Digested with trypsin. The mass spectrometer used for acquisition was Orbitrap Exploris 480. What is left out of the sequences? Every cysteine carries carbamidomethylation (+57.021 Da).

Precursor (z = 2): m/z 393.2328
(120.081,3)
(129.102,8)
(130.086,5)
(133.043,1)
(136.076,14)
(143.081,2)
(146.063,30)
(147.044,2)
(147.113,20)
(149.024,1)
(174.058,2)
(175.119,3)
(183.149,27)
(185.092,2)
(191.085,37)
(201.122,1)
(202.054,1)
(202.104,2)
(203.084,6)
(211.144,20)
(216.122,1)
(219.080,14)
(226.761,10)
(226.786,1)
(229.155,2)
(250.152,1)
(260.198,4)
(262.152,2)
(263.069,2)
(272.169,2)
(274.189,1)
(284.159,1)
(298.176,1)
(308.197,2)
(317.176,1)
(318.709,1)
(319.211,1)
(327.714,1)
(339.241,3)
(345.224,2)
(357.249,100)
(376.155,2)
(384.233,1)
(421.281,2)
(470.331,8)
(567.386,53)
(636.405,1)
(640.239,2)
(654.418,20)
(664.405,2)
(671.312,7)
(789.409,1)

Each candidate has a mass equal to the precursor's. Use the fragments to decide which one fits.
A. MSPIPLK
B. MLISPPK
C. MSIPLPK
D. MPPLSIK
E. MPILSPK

A = MSPIPLK. Match counts for b and y ions: 8 for A, 3 for B, 6 for C, 4 for D and 3 for E.

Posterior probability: 99%
Annotated peaks:
- y1, 147.11
- y2, 260.20
- y3, 357.25
- y4, 470.33
- y5, 567.39
- y6, 654.42
- y6++, 327.71
- b2, 219.08
- y1-H2O, 129.10
- y1-NH3, 130.09
- y3-H2O, 339.24
- y6-H2O, 636.41
- y6-H2O++, 318.71
- a2, 191.09
- internal-PI-CO, 183.15
- internal-SP, 185.09
- internal-PI, 211.14
- internal-SPI, 298.18
- internal-PIP, 308.20
- internal-PIPL, 421.28